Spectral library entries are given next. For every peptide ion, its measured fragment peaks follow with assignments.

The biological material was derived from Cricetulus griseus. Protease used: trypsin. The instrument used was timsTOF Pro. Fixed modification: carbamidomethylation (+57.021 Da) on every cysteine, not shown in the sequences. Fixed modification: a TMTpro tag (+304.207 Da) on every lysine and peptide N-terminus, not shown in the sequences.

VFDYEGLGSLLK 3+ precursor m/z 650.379
110.073	11	?
136.075	44	imm. Y
138.081	7	?
144.105	7	?
148.059	4	?
153.059	3	?
169.095	6	?
171.108	7	?
173.131	5	?
183.141	8	?
185.093	3	?
201.135	4	?
203.102	4	?
209.095	3	?
237.096	6	?
239.154	36	?
244.771	3	?
253.242	71	?
255.250	100	?
259.261	93	?
263.274	91	?
265.284	94	?
285.230	13	?
305.212	3	whole tag
311.184	6	?
319.186	4	?
357.334	3	?
376.245	3	?
399.272	4	?
404.295	4	?
422.225	3	?
451.323	23	y1
499.344	4	?
527.997	4	?
548.871	3	?
551.351	7	b2
564.401	24	y2
568.366	4	?
576.370	3	?
620.362	19	?
637.382	4	?
655.395	3	?
662.411	4	?
666.379	46	b3
677.492	5	y3
690.412	3	?
701.460	4	?
767.446	4	?
784.446	4	?
804.466	3	?
807.440	3	?
821.541	3	y5
829.443	9	b4
869.612	4	?
903.543	4	?
958.460	3	?
997.599	5	?
1015.506	21	b6
1092.584	5	?
1300.822	4	?
1352.880	5	?
1505.868	5	?
1573.854	5	?
1624.927	6	?
Chance of being right: 99%